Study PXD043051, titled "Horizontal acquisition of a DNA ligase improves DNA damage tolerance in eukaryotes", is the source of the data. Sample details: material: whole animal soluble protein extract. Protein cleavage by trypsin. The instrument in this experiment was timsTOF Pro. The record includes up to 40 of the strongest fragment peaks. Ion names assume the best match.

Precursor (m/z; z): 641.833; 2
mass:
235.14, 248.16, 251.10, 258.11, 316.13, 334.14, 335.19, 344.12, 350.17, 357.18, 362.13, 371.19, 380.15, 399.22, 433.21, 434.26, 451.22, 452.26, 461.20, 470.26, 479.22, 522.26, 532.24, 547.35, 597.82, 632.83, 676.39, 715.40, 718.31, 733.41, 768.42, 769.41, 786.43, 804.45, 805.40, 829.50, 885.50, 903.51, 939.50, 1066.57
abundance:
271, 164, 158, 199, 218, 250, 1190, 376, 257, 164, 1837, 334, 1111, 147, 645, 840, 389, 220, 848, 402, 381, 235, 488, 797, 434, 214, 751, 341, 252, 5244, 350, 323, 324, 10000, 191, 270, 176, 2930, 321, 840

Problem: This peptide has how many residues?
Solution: It has 12 residues.

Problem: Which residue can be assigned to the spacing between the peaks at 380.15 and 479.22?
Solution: Observed difference: 99.07. Matching residue: valine (V). Residue mass: 99.07.

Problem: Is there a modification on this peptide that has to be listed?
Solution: No modifications to list.

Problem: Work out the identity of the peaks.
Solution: 248.16 is y2 +TK, 335.19 is y3 +S, 434.26 is y4 +V, 547.35 is y5 +I, 676.39 is y6 +E, 733.41 is y7 +G, 804.45 is y8 +A, 903.51 is y9 +V, 452.26 is y9^2+, 1066.57 is y10 +Y, 380.15 is b3 +ESY, 479.22 is b4 +V, 715.40 is y7-H2O, 786.43 is y8-H2O, 885.50 is y9-H2O, 362.13 is b3-H2O, 461.20 is b4-H2O, 532.24 is b5-H2O, 718.31 is b7-H2O, 451.22 is a4, 632.83 is precursor-H2O^2+, 251.10 is internal-SY, 258.11 is internal-AGE, 350.17 is internal-SYV, 357.18 is internal-VAGE, 371.19 is internal-AGEI, 399.22 is internal-GEIV

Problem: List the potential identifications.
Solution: ESYVAGEIVSTK (very strong, 99%)